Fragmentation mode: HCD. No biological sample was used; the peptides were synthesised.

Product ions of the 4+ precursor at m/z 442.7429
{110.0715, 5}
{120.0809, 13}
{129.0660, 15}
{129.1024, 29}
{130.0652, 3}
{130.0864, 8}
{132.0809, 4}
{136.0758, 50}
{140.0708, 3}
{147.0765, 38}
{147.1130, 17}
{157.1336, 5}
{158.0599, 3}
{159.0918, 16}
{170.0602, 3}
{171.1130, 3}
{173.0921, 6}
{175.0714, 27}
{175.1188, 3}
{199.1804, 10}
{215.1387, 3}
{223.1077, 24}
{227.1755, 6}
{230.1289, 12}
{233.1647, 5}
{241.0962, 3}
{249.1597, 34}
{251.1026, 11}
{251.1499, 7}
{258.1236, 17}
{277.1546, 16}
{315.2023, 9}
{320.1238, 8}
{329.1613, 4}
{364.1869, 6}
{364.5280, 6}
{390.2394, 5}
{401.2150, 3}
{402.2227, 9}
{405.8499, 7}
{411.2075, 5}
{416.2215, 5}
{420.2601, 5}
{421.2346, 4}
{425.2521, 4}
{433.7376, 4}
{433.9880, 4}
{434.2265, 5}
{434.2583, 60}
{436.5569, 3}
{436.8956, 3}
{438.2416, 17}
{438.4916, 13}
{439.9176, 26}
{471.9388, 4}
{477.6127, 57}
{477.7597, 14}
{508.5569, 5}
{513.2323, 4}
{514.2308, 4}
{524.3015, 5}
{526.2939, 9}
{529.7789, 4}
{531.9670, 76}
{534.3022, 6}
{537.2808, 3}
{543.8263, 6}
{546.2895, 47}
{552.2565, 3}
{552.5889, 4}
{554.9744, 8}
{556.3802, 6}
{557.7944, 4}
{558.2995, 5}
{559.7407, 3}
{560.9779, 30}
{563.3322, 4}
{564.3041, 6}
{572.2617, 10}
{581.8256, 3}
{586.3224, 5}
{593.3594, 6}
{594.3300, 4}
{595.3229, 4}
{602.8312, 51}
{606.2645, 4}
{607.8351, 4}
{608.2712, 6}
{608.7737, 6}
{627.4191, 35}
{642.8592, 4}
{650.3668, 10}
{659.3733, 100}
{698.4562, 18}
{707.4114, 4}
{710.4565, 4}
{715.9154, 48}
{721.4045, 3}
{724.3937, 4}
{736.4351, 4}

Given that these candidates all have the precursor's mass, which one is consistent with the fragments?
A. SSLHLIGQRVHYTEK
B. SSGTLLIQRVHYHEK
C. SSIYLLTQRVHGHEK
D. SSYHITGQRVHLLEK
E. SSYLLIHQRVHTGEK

E. Matching b and y ions: 4 for A, 4 for B, 11 for C, 6 for D and 15 for E.

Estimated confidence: 99%
Explained peaks: 110.0715 is Imm-H, 129.1024 is y1-H2O, 130.0864 is y1-NH3, 136.0758 is Imm-Y, 147.0765 is a2, 147.1130 is y1, 175.0714 is b2, 199.1804 is internal LL-CO, 223.1077 is internal SY-CO, 227.1755 is internal LL, 249.1597 is internal YL-CO, 251.1026 is internal SY, 251.1499 is internal IH, 277.1546 is internal YL, 320.1238 is b3-H2O, 364.1869 is internal SYL, 364.5280 is y9^3, 390.2394 is internal YLL, 402.2227 is y10^3, 434.2265 is y4, 438.2416 is precursor-H2O^4, 438.4916 is precursor-H2O^4+i, 439.9176 is y11^3, 477.6127 is y12^3, 477.7597 is y8^2, 531.9670 is y13^3, 537.2808 is y9-H2O^2, 546.2895 is y9^2, 560.9779 is y14^3, 564.3041 is b5, 602.8312 is y10^2, 650.3668 is y11-H2O^2, 659.3733 is y11^2, 715.9154 is y12^2